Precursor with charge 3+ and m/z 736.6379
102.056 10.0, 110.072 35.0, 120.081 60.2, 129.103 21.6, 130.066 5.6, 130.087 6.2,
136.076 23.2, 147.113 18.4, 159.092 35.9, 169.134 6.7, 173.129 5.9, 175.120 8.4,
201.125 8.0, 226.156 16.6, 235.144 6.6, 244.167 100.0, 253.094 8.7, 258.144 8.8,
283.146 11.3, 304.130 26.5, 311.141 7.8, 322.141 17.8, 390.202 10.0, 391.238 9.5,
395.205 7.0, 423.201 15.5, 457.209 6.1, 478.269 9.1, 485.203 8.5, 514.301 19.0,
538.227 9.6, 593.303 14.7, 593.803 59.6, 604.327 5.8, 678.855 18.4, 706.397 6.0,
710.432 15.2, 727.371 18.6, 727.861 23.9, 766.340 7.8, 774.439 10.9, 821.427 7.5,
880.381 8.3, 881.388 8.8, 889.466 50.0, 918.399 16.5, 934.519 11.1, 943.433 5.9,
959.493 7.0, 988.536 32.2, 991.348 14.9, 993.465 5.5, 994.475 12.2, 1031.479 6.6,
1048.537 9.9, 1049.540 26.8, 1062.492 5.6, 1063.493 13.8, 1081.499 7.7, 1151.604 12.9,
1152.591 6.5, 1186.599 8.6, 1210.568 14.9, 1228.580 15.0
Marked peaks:
147.113  y1 +K
918.399  y7
1031.479  y8 +L
991.348  b8
129.103  y1-H2O
130.087  y1-NH3
258.144  y2-H2O
130.066  y2-NH3++
390.202  int. LFE
102.056  E immonium
110.072  H immonium
120.081  F immonium
159.092  W immonium
Suggested sequence: HEM[+15.9949]DFDAEWLFENHDEK (prob. 90%)
Monoisotopic mass: 2206.8902 Da
Error: +0.8 ppm
Protein match: Activity-dependent neuroprotector homeobox protein (ADNP, Q9H2P0)
Order taken from the database: H1-E8, F11-E16

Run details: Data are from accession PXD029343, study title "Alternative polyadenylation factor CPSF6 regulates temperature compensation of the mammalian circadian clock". organism=Homo sapiens. Sample conditions: strain: U-2 OS; material: cells. Protein digestion was performed with trypsin. Instrument and fragmentation method: Q Exactive HF, HCD.